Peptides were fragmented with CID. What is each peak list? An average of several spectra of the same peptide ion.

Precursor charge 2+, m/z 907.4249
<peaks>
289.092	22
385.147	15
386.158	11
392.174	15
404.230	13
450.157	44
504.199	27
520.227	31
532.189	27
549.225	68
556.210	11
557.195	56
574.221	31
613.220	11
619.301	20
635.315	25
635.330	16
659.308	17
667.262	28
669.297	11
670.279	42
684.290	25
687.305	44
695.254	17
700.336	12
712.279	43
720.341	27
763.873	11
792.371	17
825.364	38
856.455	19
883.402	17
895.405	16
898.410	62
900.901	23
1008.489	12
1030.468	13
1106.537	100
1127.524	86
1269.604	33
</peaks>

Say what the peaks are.
ion	m/z
y4	520.227
y5 +V	619.301
y6 +T	720.341
y7 +Y	883.402
y8 +F	1030.468
y9 +P	1127.524
b2 +QC(cam)	289.092
b5 +LGD	574.221
b6 +L	687.305
b3-NH3	385.147
b5-H2O	556.210
b5-NH3	557.195
b6-H2O	669.297
b6-NH3	670.279
a6	659.308
precursor-H2O^2	898.410

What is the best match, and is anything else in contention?
QC(cam)LGDLPFYTVSEER (99%)

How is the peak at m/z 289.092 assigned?
m/z 289.092 is identified as b2, representing the first 2 residues (QC), charge 1+.

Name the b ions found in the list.
b2, b5 and b6.